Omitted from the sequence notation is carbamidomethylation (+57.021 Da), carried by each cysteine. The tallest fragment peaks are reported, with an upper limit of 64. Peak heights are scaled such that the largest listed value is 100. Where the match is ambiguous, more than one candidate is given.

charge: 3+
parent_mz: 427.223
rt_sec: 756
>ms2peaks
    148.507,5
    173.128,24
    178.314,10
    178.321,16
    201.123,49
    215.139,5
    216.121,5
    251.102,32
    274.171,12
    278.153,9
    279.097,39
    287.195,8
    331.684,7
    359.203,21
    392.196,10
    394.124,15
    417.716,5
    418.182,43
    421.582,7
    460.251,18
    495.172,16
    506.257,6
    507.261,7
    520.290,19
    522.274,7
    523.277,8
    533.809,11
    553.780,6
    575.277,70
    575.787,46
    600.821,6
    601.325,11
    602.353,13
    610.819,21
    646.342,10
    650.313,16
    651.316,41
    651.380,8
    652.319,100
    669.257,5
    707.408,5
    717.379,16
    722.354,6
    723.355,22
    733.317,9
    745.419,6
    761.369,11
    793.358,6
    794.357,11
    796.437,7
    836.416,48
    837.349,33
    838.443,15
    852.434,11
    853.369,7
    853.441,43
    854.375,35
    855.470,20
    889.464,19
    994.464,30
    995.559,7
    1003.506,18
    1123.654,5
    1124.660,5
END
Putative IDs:
* M(+15.99)INKDDPFRK (99%)
Formula: C55H90N16O17S
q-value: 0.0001
Precursor neutral mass: 1278.647 Da
Residues whose order the peaks leave open: M1-I2, P7-F8
Fragment ions: {"y(4)²⁺": 274.17, "c(2)": 278.15, "z(2)": 287.20, "y(5)²⁺": 331.68, "c(3)": 392.20, "c(4)": 520.29, "c(9)²⁺": 575.79, "z(5)": 646.34, "b(6)": 733.32, "z(6)": 761.37, "z(7)": 889.46, "c(8)": 994.46, "z(8)": 1003.51}
Further peaks fit a co-eluting peptide: DYDTPSR [z=2] - b(2) 279.10, y(3) 359.20, b(3) 394.12, y(4) 460.25, b(4) 495.17, y(5) 575.28

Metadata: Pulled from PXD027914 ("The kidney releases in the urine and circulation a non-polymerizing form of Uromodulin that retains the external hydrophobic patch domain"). Sample details: organism: Homo sapiens; method: Orbitrap Fusion Lumos, trypsin digest, EThcD. Protease used: trypsin. Fragmentation = EThcD.